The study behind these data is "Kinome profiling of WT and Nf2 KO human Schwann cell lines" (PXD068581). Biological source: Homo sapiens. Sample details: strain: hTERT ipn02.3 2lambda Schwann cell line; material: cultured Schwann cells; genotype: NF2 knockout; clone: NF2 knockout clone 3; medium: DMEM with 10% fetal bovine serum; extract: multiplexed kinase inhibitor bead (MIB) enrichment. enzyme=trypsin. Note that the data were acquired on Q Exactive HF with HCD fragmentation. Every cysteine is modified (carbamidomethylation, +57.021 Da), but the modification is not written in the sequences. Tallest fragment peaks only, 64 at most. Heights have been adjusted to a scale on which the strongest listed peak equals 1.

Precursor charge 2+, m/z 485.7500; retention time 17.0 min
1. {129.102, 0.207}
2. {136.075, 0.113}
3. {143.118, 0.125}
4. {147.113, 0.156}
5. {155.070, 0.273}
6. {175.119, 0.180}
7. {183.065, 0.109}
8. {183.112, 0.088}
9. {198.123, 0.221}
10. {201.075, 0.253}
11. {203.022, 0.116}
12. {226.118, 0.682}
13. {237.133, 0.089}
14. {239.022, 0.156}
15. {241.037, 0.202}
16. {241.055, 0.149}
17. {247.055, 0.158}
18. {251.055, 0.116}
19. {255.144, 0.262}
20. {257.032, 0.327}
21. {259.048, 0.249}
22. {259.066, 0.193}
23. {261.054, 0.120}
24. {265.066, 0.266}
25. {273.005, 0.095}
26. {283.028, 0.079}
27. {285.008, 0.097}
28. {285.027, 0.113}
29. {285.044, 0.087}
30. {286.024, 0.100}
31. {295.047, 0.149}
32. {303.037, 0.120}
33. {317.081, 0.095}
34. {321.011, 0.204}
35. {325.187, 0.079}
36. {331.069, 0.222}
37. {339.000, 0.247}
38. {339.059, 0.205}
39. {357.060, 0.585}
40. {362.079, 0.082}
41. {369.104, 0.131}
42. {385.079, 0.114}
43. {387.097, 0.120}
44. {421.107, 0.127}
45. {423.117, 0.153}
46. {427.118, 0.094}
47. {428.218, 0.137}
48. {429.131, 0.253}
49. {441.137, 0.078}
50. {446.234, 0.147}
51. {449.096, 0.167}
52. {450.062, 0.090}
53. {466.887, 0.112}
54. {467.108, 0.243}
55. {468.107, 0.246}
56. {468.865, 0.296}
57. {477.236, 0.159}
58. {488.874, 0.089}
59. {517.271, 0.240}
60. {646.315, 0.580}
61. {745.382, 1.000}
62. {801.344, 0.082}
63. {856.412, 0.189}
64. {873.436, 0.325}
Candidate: PQVEASSPR - firm
Molecular formula: C40H67N13O15
Mass error: -2.6 ppm
Explained intensity: 32%
Species: Homo sapiens
Residues whose order the peaks leave open: S6-P8
Identified fragments: y7 = 745.382 | b2 = 226.118 | y6 = 646.315 | y8 = 873.436 | y2-NH3 = 255.144 | y5 = 517.271 | a2 = 198.123 | y8-NH3 = 856.412 | y1 = 175.119 | parent-NH3 2+ = 477.236 | y4 = 446.234 | b3 = 325.187